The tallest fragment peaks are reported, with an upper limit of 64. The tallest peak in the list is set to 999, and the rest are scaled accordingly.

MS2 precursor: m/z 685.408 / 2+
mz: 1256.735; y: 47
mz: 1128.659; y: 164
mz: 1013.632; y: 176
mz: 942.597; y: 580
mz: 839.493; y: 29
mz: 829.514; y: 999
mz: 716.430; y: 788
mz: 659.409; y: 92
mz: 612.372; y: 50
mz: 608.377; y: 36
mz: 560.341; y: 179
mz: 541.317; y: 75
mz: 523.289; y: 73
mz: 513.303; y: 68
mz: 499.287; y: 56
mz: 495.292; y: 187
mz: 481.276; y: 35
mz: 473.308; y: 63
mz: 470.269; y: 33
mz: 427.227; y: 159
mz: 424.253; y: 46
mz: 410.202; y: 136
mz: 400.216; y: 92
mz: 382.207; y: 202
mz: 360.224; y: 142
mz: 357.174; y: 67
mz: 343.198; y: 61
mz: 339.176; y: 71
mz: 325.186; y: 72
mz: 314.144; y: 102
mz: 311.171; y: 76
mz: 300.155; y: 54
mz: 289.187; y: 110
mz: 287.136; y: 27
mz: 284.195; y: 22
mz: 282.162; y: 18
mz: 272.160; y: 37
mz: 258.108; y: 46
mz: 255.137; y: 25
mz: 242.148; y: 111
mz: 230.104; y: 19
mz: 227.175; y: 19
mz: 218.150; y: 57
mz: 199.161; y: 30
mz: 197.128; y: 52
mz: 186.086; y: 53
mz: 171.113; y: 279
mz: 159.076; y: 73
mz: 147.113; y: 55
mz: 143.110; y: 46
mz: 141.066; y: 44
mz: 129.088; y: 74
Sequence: LGAN[+0.9840]AILGVSLAAAK (confidence 0.99)
Chemical formula: C61H108N16O19 | Intensity explained: 69% | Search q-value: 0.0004 | Order not shown by the fragments: L1-G2
Fragment matches: 829.514 (y9), 716.430 (y8), 942.597 (y10), 171.113 (b2), 560.341 (y6), 1013.632 (y11), 1128.659 (y12), 360.224 (y4), 410.202 (b5-H2O), 242.148 (b3), 289.187 (y3), 659.409 (y7), 523.289 (b6-H2O), 357.174 (b4), 473.308 (y5), 343.198 (y4-NH3), 218.150 (y2), 147.113 (y1), 300.155 (internal-N[+0.9840]AI), 258.108 (internal-AN[+0.9840]A), 272.160 (y3-NH3), 284.195 (internal-ILG), 227.175 (internal-IL)

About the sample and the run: The protein sample was treated with trypsin for digestion.